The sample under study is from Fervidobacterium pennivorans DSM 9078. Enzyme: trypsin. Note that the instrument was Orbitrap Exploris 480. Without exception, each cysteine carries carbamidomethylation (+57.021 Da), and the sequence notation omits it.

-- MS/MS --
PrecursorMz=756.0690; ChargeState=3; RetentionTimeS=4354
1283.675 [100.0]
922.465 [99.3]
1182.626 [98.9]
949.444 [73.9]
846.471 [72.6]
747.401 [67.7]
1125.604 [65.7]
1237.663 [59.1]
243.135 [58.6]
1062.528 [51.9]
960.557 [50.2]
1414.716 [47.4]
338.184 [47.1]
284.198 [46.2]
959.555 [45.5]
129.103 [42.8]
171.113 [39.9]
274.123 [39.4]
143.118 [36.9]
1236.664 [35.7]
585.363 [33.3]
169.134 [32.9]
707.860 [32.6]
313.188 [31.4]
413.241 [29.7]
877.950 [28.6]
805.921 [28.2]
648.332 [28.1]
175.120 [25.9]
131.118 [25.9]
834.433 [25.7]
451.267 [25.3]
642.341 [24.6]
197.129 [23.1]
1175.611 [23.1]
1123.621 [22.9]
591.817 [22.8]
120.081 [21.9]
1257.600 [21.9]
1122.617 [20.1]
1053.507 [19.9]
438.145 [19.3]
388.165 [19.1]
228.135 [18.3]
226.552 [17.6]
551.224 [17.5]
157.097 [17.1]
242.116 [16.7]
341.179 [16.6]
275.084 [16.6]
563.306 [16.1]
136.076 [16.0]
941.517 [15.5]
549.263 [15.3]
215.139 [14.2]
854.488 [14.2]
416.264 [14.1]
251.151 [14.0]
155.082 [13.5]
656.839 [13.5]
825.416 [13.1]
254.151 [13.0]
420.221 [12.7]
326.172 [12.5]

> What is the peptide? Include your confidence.
GLLEVSGPVMTGPSSSHTLGALR, secure, 99%

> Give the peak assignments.
175.120 y1 +R | 416.264 y4 +GAL | 854.488 y8 | 941.517 y9 +S | 1125.604 y11 +PS | 563.306 y11^2 | 1182.626 y12 +G | 591.817 y12^2 | 1283.675 y13 +T | 642.341 y13^2 | 1414.716 y14 +M | 707.860 y14^2 | 805.921 y16^2 +PV | 834.433 y17^2 +G | 877.950 y18^2 +S | 171.113 b2 +GL | 284.198 b3 +L | 413.241 b4 +E | 143.118 a2 | 242.116 int SGP | 254.151 int GPV
Further peaks fit a co-eluting peptide: ICNYLVVVESSAR/2 at m/z 755.39, with 274.123 b2 | 388.165 b3 | 420.221 y4 | 549.263 y5 | 648.332 y6 | 747.401 y7 | 846.471 y8 | 959.555 y9 | 1122.617 y10 | 1236.664 y11